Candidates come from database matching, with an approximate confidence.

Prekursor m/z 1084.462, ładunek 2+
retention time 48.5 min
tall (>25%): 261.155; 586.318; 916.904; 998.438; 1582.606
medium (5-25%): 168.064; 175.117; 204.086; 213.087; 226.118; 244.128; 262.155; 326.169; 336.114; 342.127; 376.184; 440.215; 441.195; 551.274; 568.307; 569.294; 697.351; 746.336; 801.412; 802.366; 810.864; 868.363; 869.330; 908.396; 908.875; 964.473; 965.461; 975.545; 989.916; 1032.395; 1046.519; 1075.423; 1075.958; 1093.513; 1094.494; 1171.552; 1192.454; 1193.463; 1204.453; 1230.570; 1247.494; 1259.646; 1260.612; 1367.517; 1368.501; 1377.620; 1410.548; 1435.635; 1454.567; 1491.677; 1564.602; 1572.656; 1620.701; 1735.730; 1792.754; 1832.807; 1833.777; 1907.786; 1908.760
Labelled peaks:
- 213.087: int PD
- 226.118: int QP
- 244.128: y(2)-NH3
- 261.155: y(2)
- 326.169: int PLD
- 336.114: b(3)
- 342.127: int PDE
- 376.184: y(3)
- 440.215: int PLDN
- 568.307: y(5)-H2O
- 569.294: y(5)-NH3
- 586.318: y(5)
- 697.351: y(6)-NH3
- 746.336: y(13)++
- 801.412: y(7)
- 802.366: y(14)-NH3++
- 810.864: y(14)++
- 908.396: y(16)-NH3++
- 916.904: y(16)++
- 964.473: y(8)
- 989.916: y(17)-NH3++
- 998.438: y(17)++
- 1075.423: b(10)
- 1075.958: prec-NH3++
- 1093.513: y(9)
- 1204.453: b(11)
- 1230.570: y(10)
- 1367.517: b(12)
- 1377.620: y(11)
- 1454.567: b(13)
- 1491.677: y(13)
- 1564.602: b(14)-H2O
- 1582.606: b(14)
- 1620.701: y(14)
- 1735.730: y(15)
- 1792.754: b(16)
- 1832.807: y(16)
- 1907.786: b(17)
Top candidate: GDYPDEGGFHEYSQPLDNK, probability 99%
Molecular formula: C95H130N24O35
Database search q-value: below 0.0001

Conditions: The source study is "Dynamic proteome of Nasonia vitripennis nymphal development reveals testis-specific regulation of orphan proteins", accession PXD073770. Species: Nasonia vitripennis. The proteins had been digested by trypsin. Instrument: Q Exactive HF.